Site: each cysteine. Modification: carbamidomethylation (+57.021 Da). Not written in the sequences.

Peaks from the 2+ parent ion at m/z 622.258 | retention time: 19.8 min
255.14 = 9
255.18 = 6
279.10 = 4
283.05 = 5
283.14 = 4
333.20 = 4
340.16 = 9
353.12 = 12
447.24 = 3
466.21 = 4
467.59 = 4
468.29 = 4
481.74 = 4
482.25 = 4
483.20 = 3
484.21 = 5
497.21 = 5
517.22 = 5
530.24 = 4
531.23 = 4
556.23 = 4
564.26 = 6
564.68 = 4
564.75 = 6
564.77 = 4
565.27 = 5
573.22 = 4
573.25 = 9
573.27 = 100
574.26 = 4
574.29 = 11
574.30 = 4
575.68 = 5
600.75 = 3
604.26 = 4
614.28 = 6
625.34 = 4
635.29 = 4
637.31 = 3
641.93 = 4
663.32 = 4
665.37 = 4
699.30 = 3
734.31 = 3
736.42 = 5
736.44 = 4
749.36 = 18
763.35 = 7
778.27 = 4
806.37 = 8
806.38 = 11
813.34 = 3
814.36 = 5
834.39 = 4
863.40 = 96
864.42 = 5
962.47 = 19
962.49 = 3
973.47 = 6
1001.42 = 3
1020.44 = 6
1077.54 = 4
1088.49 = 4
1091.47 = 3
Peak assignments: 283.14 b4-H3PO4, 340.16 b5-H3PO4, 447.24 y3, 481.74 y9(2+), 484.21 b7-H3PO4, 530.24 y11-NH3(2+), 573.27 prec-H3PO4(2+), 699.30 b9-H3PO4, 749.36 y6, 806.38 y7, 813.34 b10-H3PO4, 863.40 y8, 962.47 y9
Proposed peptides:
- S(+79.97)GGVGGSNTNWK, probability 99%
Modifications: phosphorylation on S1
Explained intensity: 53%
Measured neutral mass: 1242.501 Da

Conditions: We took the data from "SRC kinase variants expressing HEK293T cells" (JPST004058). The sample material stems from Homo sapiens. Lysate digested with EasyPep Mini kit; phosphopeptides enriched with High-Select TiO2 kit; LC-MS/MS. Recorded for this sample: strain: HEK293T; material: cell lysate; extract: TiO2 phosphopeptide enrichment. Enzyme used for proteolysis: trypsin.